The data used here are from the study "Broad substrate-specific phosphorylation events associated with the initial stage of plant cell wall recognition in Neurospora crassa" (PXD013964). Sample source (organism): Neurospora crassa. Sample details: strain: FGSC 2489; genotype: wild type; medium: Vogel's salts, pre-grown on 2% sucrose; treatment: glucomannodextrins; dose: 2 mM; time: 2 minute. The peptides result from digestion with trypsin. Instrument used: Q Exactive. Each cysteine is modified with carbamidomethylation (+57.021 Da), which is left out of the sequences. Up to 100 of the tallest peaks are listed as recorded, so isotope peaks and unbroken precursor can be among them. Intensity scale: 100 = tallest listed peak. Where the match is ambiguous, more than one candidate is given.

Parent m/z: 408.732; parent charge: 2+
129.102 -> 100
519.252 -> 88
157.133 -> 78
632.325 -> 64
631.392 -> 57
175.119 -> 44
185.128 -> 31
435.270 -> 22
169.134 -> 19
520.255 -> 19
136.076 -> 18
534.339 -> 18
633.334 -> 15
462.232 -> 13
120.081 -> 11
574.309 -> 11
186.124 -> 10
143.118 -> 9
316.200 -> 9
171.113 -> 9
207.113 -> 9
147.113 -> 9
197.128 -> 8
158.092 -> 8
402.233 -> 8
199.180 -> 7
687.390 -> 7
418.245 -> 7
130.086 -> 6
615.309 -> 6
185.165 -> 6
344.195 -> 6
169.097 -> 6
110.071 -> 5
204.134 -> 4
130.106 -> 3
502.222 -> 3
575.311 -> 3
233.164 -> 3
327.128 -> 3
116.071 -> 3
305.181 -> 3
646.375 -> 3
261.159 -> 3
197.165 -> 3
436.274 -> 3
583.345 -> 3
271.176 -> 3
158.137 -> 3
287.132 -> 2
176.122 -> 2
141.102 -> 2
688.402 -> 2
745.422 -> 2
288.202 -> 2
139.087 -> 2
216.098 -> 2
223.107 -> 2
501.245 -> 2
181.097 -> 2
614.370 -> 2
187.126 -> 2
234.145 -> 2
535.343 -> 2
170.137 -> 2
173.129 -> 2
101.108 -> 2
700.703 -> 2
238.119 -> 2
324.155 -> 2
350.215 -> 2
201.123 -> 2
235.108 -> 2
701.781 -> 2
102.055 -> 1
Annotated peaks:
  175.119 y1 +R
  462.232 y4 +GTE
  519.252 y5 +G
  745.422 y7 +LL
  185.128 b2 +AL
  158.092 y1-NH3
  287.132 y2-NH3
  223.107 y4-NH3++
  501.245 y5-H2O
  502.222 y5-NH3
  615.309 y6-NH3
  157.133 a2
  143.118 int LG-CO
  171.113 int LG
  216.098 int GGT
  102.055 imm. E
  158.137 a2 13C
  176.122 y1 13C
  520.255 y5 13C
Leading candidate: ALLGGTER
Certainty: very high
Modifications: none | Calculated monoisotopic mass: 815.4501 Da | Intensity explained: 39% | Bonds covered: 5 of 7 | Protein match: Eukaryotic translation initiation factor 5 (NCU00366, Q7RYU2) | Residues: 340-347 | Taxon: Neurospora crassa | Measured neutral mass: 815.449 Da | Order not fixed by the main ion series: G5-E7